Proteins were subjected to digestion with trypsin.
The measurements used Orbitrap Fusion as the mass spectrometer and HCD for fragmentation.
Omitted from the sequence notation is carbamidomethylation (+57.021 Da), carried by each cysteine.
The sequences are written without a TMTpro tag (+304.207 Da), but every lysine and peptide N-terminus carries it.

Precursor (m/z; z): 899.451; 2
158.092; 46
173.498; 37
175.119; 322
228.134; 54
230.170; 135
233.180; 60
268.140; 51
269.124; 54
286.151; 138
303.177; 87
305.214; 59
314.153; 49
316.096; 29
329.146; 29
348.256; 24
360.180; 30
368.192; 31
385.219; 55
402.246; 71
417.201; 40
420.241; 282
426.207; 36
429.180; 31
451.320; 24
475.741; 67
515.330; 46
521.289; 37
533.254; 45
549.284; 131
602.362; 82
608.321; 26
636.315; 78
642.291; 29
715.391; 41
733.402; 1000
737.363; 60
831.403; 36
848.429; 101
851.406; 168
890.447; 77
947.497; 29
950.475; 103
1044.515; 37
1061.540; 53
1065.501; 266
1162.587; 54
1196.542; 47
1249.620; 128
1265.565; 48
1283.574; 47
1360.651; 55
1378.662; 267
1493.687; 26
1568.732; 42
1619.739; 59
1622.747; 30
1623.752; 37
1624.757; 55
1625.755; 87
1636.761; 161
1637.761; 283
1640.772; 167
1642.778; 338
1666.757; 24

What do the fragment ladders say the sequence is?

Taking the precursor at m/z 899.451 with its charge of 2+, we get a neutral mass of 1796.887 Da.

For the y series, read from the C-terminus and start from water plus a proton (19.018):
y1 175.119: +156.101 = R
y2 303.177: +128.058 = Q
y3 402.246: +99.069 = V
y4 515.330: +113.084 = L/I
y5 602.362: +87.032 = S
y6 733.402: +131.040 = M
y7 848.429: +115.027 = D
y8 947.497: +99.068 = V
y9 1061.540: +114.043 = N
y10 1162.587: +101.047 = T
y11 1249.620: +87.033 = S
y12 1378.662: +129.042 = E
What remains between the final y ion and the whole peptide (MH+)? 419.23 = D with the terminal +304.21

b ladder from the N-terminus, baseline proton = 1.007:
b1 420.241: +419.234 = D with the terminal +304.21
b2 549.284: +129.043 = E
b3 636.315: +87.031 = S
b4 737.363: +101.048 = T
b5 851.406: +114.043 = N
b6 950.475: +99.069 = V
b7 1065.501: +115.026 = D
b8 1196.542: +131.041 = M
b9 1283.574: +87.032 = S

DESTNVDMSLVQR, calculated mass 1796.890 Da, is the peptide that was matched. The masses do not tell L from I, so that choice is not read from the ladders.

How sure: 99%
Explained peaks:
- 175.119: y1
- 303.177: y2
- 402.246: y3
- 515.330: y4
- 602.362: y5
- 733.402: y6
- 848.429: y7
- 947.497: y8
- 1061.540: y9
- 1162.587: y10
- 1249.620: y11
- 1378.662: y12
- 420.241: b1
- 549.284: b2
- 636.315: b3
- 737.363: b4
- 851.406: b5
- 950.475: b6
- 1065.501: b7
- 1196.542: b8
- 1283.574: b9
- 158.092: y1-NH3
- 286.151: y2-NH3
- 385.219: y3-NH3
- 715.391: y6-H2O
- 831.403: y7-NH3
- 1044.515: y9-NH3
- 1360.651: y12-H2O
- 1265.565: b9-H2O
- 521.289: a2
- 608.321: a3
- 890.447: p-H2O²⁺
- 228.134: internal VQ
- 329.146: internal NVD
- 305.214: cleaved tag